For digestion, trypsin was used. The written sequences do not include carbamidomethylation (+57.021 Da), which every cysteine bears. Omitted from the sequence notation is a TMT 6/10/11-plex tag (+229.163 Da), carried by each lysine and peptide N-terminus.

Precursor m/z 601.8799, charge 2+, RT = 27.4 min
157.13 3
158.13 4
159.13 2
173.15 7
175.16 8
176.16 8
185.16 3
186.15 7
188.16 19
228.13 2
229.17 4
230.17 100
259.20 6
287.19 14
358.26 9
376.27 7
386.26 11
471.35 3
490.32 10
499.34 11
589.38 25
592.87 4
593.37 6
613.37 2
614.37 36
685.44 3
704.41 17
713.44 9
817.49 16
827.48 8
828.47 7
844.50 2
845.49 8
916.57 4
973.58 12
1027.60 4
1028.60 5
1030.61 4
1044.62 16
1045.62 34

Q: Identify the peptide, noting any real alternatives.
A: GVIDVNK (prob. 0.99)

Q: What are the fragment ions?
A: 230.17 intact tag; 614.37 b4; 589.38 y3; 704.41 y4; 817.49 y5; 287.19 b1; 386.26 b2; 499.34 b3; 490.32 y2; 713.44 b5; 358.26 a2; 827.48 b6; 376.27 y1; 259.20 a1; 593.37 parent-NH3++; 916.57 y6; 592.87 parent-H2O++; 685.44 a5; 471.35 a3

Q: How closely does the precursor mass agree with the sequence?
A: Error in ppm: +1.4 (calculated m/z 601.8791).

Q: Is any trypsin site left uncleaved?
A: Missed sites: 0.

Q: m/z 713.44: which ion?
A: That's b5 at m/z 713.44, in other words the first 5 residues (GVIDV), charge 1+.

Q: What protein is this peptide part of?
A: PH domain-containing protein (HaLaN_28800, A0A6A0AB11, Haematococcus lacustris), residues 69 to 75 (other genes whose proteins hold it: 1).